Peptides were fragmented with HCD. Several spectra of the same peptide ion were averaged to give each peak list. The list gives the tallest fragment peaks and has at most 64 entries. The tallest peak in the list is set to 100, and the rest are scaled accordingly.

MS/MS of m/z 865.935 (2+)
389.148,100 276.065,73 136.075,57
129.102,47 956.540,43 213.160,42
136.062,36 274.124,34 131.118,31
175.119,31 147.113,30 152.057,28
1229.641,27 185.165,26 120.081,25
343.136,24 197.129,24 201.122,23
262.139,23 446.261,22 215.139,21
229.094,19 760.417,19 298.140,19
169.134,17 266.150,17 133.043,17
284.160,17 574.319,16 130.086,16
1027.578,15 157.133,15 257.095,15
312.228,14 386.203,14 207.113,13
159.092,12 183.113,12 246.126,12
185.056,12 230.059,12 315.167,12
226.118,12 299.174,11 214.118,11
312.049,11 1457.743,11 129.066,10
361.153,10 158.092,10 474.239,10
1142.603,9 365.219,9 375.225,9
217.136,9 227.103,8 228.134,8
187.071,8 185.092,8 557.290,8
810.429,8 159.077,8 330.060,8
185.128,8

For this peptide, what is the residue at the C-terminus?
K, that is, lysine.

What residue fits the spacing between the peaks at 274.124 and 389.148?
The two peaks differ by 115.024; this matches aspartate (D), residue mass 115.027.

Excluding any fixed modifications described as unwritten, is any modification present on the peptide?
Yes: carbamidomethylation on C2.

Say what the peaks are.
147.113 -> y1; 262.139 -> y2; 375.225 -> y3; 446.261 -> y4; 574.319 -> y5; 760.417 -> y7; 956.540 -> y9; 1027.578 -> y10; 1142.603 -> y11; 1229.641 -> y12; 1457.743 -> y14; 274.124 -> b2; 389.148 -> b3; 129.102 -> y1-H2O; 130.086 -> y1-NH3; 557.290 -> y5-NH3; 246.126 -> a2; 361.153 -> a3; 266.150 -> int PVS-H2O; 284.160 -> int PVS; 299.174 -> int VQA; 315.167 -> int SVQ; 386.203 -> int SVQA; 133.043 -> imm C(cam)

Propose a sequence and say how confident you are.
IC(cam)DISDAPVSVQAIDK (confident)

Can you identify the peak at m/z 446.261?
That's y4 at m/z 446.261, in other words the last 4 residues (AIDK), charge 1+.

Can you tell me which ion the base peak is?
The peak at m/z 389.148 is assigned to b3, which represents the first 3 residues (ICD), charge 1+.

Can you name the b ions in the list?
b2 and b3.

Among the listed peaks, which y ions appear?
y1, y2, y3, y4, y5, y7, y9, y10, y11, y12 and y14.